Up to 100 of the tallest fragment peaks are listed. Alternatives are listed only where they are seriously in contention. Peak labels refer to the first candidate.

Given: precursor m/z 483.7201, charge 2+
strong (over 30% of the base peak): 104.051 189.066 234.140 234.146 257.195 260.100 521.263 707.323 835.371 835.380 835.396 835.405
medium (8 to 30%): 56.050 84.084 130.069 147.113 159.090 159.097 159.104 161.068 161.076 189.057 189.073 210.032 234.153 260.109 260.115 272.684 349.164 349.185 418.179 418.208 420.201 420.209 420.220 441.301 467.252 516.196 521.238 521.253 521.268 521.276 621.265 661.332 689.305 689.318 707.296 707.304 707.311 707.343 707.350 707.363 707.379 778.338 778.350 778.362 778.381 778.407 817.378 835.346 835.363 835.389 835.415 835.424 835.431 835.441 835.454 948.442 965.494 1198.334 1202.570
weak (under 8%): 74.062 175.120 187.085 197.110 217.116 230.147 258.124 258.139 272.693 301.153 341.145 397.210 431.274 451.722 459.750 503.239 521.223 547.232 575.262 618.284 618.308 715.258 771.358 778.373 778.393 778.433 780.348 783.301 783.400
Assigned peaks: y(1) +K (147.11); y(2) +S (234.15); y(4) +AD (420.21); y(5) +T (521.25); y(6) +W (707.34); y(7) +A (778.37); y(8) +G (835.40); y(8)^2 (418.21); b(2) +MG (189.07); b(3) +A (260.11); b(5) +WT (547.23); y(2)-NH3 (217.12); y(5)-H2O (503.24); y(6)-H2O (689.32); y(8)-H2O (817.38); a(2) (161.08); immonium M (104.05); immonium W (159.09)
Candidate: MGAWTADSK [99%]
Mods: none; Theoretical neutral mass: 965.4277 Da; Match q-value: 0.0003; Precursor neutral mass: 965.426 Da; Order not shown by the fragments: A6-D7

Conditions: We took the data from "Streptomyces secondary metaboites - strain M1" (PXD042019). The biological source of the sample is Streptomyces globisporus. Sample details: strain: M1 (rhizosphere isolate); material: mycelium (intracellular proteins); time: 3 days; extract: tryptic/Lys-C peptides of TCA-precipitated protein. Peptides were produced with trypsin as the protease. Measured on TripleTOF 5600.